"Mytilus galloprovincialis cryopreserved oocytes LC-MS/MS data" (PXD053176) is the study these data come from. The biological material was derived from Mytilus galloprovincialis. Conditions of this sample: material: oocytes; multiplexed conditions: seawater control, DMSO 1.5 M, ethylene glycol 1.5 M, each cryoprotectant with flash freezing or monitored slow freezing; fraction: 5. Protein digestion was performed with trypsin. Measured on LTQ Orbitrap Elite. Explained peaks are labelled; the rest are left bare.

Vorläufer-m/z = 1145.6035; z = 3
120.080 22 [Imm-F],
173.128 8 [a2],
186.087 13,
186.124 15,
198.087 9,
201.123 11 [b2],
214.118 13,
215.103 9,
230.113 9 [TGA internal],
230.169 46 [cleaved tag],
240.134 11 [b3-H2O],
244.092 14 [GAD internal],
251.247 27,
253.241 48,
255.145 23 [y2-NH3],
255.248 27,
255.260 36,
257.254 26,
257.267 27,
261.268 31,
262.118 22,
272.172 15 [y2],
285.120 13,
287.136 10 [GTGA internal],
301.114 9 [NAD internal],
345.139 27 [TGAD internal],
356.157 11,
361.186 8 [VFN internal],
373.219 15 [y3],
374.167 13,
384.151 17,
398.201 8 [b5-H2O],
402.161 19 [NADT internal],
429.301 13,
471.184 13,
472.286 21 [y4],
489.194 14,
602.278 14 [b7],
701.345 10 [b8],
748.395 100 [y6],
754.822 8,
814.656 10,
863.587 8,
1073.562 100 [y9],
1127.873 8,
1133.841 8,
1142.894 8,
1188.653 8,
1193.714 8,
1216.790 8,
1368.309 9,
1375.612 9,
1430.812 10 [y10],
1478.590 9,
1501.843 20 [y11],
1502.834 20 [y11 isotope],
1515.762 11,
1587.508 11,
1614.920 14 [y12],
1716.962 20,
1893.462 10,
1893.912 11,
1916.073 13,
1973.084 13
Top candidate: LSGTGADVFNVNADTGSITLAK(tmt)PLDFEVTPR
ID confidence: 90%
Other candidates: -
PTMs: a TMT 6/10/11-plex tag on K22; Calculated mass: 3433.7932 Da; Error: -1.3 ppm; Bond coverage: 11 of 30; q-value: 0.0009; Taxon: Mytilus galloprovincialis